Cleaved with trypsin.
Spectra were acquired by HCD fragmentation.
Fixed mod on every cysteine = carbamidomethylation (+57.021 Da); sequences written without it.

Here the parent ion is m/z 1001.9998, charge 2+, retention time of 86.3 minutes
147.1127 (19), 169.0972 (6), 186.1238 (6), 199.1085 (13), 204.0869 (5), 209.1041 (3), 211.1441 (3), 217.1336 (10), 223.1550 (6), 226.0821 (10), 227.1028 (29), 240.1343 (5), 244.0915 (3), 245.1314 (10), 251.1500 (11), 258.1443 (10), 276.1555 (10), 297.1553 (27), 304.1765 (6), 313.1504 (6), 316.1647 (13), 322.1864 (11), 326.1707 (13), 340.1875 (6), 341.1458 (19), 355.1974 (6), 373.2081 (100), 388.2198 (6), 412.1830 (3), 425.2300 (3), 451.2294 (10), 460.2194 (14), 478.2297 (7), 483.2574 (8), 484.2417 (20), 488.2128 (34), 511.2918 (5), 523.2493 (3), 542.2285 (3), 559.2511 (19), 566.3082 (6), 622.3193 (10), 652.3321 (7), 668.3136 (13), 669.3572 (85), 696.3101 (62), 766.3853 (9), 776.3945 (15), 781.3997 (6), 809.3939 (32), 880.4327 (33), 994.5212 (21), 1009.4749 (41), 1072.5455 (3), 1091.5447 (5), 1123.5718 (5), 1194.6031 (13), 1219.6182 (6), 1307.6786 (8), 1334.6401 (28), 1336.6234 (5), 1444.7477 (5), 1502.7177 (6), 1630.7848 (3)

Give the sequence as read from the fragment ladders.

Precursor: m/z 1001.9998; charge: 2+; neutral mass: 2001.985 Da.

y-ion series, C-terminus onward, starting at 19.018 (water plus a proton):
y1 147.1127: +128.0949 = K
y2 276.1555: +129.0428 = E
y3 373.2081: +97.0526 = P
y(n) 669.3572: +296.1491 = a gap that this step does not resolve
y(n) 994.5212: +325.1640 = a gap that this step does not resolve
y(n) 1123.5718: +129.0506 = E
y(n) 1194.6031: +71.0313 = A
y(n) 1307.6786: +113.0755 = L/I
y(n) 1444.7477: +137.0691 = H
Difference between MH+ and the last y ion: 558.24 = a gap that this step does not resolve

Stepping through the b ions from the N-terminus, beginning from a proton (1.007):
b2 244.0915: +243.0842 = perhaps D + Q, or E + N, or G + W (order unknown)
b3 341.1458: +97.0543 = P
b4 488.2128: +147.0670 = F
b5 559.2511: +71.0383 = A
b6 696.3101: +137.0590 = H
b7 809.3939: +113.0838 = L/I
b8 880.4327: +71.0388 = A
b9 1009.4749: +129.0422 = E
b11 1219.6182: +210.1433 = perhaps L/I + P (order unknown)
b12 1334.6401: +115.0219 = D
b14 1502.7177: +168.0776 = perhaps A + P (order unknown)
b15 1630.7848: +128.0671 = Q
What remains between the final b ion and the whole peptide (MH+, less water)? 354.20 = a gap that this step does not resolve

From these steps alone: {243.0842}PFAHLAE{210.1433}D{168.0776}QPEK. L = Leu or Ile.

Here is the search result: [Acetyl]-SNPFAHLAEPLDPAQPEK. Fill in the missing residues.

[Acetyl]-SN weighs 243.086, for the gap of 243.0842.
PL weighs 210.137, for the gap of 210.1433.
PA weighs 168.090, for the gap of 168.0776.
Peptide mass: 2001.980 Da (calculated).

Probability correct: 0.99
Peaks accounted for: 147.1127 y1+, 169.0972 int PA, 199.1085 int EP-CO, 209.1041 int AH, 211.1441 int PL, 223.1550 int HL-CO, 226.0821 b2-H2O+, 227.1028 int EP, 244.0915 b2+, 251.1500 int HL, 258.1443 y2-H2O+, 276.1555 y2+, 297.1553 int PAQ, 313.1504 a3+, 316.1647 int PFA, 322.1864 int AHL, 326.1707 int PLD, 340.1875 int EPL, 341.1458 b3+, 355.1974 y3-H2O+, 373.2081 y3+, 412.1830 int DPAQ, 451.2294 int HLAE, 460.2194 a4+, 483.2574 y4-H2O+, 484.2417 y4-NH3+, 488.2128 b4+, 523.2493 int PAQPE, 542.2285 b5-NH3+, 559.2511 b5+, 566.3082 int PFAHL, 622.3193 int PLDPAQ, 652.3321 y6-NH3+, 668.3136 a6+, 669.3572 y6+, 696.3101 b6+, 781.3997 a7+, 809.3939 b7+, 880.4327 b8+, 994.5212 y9+, 1009.4749 b9+, 1123.5718 y10+, 1194.6031 y11+, 1219.6182 b11+, 1307.6786 y12+, 1334.6401 b12+, 1444.7477 y13+, 1502.7177 b14+, 1630.7848 b15+